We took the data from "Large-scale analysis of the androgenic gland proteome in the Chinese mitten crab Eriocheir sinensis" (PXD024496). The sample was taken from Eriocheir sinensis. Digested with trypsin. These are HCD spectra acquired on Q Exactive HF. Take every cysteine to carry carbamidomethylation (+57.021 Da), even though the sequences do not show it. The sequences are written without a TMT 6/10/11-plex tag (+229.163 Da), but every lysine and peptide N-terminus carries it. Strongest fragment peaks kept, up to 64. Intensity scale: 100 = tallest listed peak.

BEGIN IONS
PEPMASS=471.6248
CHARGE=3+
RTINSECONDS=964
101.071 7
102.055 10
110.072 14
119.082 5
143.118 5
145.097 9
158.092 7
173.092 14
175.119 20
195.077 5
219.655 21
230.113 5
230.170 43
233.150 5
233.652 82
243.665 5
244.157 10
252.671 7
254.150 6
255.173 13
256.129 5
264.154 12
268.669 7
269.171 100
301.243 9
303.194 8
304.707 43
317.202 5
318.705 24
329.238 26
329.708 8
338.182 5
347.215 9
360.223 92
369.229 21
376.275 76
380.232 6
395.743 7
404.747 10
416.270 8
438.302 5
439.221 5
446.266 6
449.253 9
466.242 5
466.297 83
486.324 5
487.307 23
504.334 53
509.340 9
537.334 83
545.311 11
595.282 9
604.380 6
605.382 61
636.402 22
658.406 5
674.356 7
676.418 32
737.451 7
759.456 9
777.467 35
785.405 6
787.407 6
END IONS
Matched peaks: {"269.171": "b3++", "360.223": "b5-H2O++", "466.297": "b2", "537.334": "b3", "233.652": "b2++", "376.275": "y1", "605.382": "y3", "504.334": "y2", "230.170": "whole tag", "777.467": "y5", "676.418": "y4", "329.238": "b1", "318.705": "b4++", "487.307": "y2-NH3", "636.402": "b4", "369.229": "b5++", "110.072": "H immonium", "173.092": "int TA", "244.157": "y2-NH3++", "404.747": "b6++", "145.097": "int TA-CO", "301.243": "a1", "509.340": "a3", "759.456": "y5-H2O", "303.194": "y3++", "329.708": "y4-H2O++", "737.451": "b5", "395.743": "b6-H2O++", "101.071": "Q immonium", "252.671": "y2++", "380.232": "y5-H2O++", "446.266": "b7-H2O++", "658.406": "y4-H2O", "438.302": "a2", "230.113": "int TQ", "486.324": "y2-H2O"}
Putative peptide: VHAVTATQK (99%)
Monoisotopic mass: 1411.8553 Da | From protein: Glyceraldehyde-3-phosphate dehydrogenase (D7RF64) | Position in protein: 175-183 | Observed mass: 1411.853 Da | Specificity: one end was not made by the enzyme